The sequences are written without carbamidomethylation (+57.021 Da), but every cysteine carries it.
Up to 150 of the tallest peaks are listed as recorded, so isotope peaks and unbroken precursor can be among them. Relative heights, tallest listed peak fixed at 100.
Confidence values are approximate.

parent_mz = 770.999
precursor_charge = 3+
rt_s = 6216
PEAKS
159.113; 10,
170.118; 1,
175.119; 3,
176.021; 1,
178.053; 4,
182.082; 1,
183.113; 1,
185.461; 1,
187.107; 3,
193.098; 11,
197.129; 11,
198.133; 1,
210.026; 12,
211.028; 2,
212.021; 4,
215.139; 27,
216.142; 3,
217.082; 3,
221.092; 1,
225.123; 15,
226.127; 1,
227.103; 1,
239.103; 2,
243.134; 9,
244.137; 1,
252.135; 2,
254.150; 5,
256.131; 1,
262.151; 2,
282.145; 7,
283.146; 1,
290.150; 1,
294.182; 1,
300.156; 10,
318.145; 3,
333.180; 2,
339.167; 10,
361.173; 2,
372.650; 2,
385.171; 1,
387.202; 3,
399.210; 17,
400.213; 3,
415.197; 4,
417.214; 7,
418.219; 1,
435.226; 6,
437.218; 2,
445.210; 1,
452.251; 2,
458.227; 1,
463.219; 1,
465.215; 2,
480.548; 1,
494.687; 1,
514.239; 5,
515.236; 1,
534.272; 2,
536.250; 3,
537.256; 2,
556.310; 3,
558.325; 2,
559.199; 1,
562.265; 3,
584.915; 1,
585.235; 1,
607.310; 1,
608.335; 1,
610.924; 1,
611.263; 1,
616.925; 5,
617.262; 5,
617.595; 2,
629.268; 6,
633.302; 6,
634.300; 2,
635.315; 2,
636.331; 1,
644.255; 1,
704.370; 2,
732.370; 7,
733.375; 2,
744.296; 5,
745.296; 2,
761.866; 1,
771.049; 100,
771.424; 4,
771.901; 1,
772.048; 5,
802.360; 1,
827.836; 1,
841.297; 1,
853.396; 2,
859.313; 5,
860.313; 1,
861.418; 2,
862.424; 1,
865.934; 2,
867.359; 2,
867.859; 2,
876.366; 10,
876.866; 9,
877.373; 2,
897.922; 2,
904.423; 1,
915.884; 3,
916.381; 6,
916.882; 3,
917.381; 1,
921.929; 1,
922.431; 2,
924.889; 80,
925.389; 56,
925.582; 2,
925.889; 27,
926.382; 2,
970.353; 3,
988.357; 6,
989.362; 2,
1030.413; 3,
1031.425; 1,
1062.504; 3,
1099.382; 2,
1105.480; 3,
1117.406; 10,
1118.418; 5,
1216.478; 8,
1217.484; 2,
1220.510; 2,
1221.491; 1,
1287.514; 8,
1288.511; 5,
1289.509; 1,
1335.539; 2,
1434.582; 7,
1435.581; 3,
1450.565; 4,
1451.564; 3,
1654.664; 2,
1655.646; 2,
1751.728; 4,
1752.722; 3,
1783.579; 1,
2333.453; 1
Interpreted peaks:
175.119 → y1 +R
262.151 → y2 +S
399.210 → y3 +H
514.239 → y4 +D
629.268 → y5 +D
744.296 → y6 +D
372.650 → y6 2+
859.313 → y7 +D
988.357 → y8 +E
494.687 → y8 2+
1117.406 → y9 +E
559.199 → y9 2+
1216.478 → y10 +V
1287.514 → y11 +A
644.255 → y11 2+
1434.582 → y12 +F
1654.664 → y14 +GY
827.836 → y14 2+
1751.728 → y15 +P
876.366 → y15 2+
924.889 → y16 2+ +P
243.134 → b2 +EI
300.156 → b3 +G
463.219 → b4 +Y
841.297 → y7-H2O
970.353 → y8-H2O
1099.382 → y9-H2O
867.359 → y15-H2O 2+
915.884 → y16-H2O 2+
916.381 → y16-NH3 2+
225.123 → b2-H2O
282.145 → b3-H2O
445.210 → b4-H2O
215.139 → a2
435.226 → a4
193.098 → int GY-CO
221.092 → int GY
252.135 → int PPG
318.145 → int GYP
415.197 → int GYPP
465.215 → int PGYF
536.250 → int PGYFA
562.265 → int PPGYF
633.302 → int PPGYFA
216.142 → a2 M+1
226.127 → b2-H2O M+1
244.137 → b2 M+1
283.146 → b3-H2O M+1
400.213 → y3 M+1
537.256 → int PGYFA M+1
634.300 → int PPGYFA M+1
745.296 → y6 M+1
860.313 → y7 M+1
867.859 → y15-H2O 2+ M+1
876.866 → y15 2+ M+1
877.373 → y15 2+ M+2
916.882 → y16-NH3 2+ M+1
917.381 → y16-NH3 2+ M+2
925.389 → y16 2+ M+1
925.889 → y16 2+ M+2
989.362 → y8 M+1
1118.418 → y9 M+1
1217.484 → y10 M+1
1288.511 → y11 M+1
1289.509 → y11 M+2
1435.581 → y12 M+1
1752.722 → y15 M+1
Rank 1: EIGYPPGYFAVEEDDDDHSR - 99%
PTMs: none | Molecular formula: C101H139N25O38 | Monoisotopic mass: 2309.9713 Da | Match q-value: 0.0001

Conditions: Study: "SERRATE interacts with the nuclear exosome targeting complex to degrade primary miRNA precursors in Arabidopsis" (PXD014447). The sample is from Arabidopsis thaliana. Cleaved with trypsin. Data were collected on Q Exactive.